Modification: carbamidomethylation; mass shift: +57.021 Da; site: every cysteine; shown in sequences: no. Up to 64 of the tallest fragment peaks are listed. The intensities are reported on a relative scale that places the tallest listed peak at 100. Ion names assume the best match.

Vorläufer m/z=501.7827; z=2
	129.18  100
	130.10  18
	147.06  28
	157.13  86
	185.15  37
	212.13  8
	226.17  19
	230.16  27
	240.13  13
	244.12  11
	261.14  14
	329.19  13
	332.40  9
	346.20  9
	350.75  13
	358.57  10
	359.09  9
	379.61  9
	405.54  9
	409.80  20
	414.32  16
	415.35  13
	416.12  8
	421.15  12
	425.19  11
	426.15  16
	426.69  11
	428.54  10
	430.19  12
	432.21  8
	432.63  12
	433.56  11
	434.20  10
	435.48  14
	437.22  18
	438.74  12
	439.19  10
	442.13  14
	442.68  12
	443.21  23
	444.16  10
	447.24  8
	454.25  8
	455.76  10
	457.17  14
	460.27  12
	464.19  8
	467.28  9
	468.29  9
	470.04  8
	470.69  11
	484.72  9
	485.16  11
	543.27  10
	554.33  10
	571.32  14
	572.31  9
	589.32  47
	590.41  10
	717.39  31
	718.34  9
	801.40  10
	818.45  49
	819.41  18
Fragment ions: 147.06 y1 +K | 261.14 y2 +N | 460.27 y4 +QA | 589.32 y5 +E | 717.39 y6 +K | 818.45 y7 +T | 409.80 y7(2+) | 185.15 b2 +AL | 414.32 b4 +TK | 543.27 b5 +E | 129.18 y1-H2O | 244.12 y2-NH3 | 443.21 y4-NH3 | 571.32 y5-H2O | 801.40 y7-NH3 | 157.13 a2 | 590.41 y5 isotope | 718.34 y6 isotope | 819.41 y7 isotope
Candidate: ALTKEQANK
Est. probability: 99%
Mods: none
Elemental formula: C42H75N13O15
Calculated monoisotopic mass: 1001.5506 Da
Precursor mass error: +0.3 ppm
Explained intensity: 51%
Cleavages seen: 6 of 8
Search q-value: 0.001
Protein: Uncharacterized protein (CHLRE_14g617900v5, A8HNX3)
Order taken from the database: A1-L2, Q6-A7

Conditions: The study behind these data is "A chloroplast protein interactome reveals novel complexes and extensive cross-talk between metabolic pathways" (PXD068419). The sample analysed here came from Chlamydomonas reinhardtii. The protease used was trypsin. Data acquired on Orbitrap Fusion Lumos. Low-resolution MS/MS; allow 0.5 m/z on fragment masses.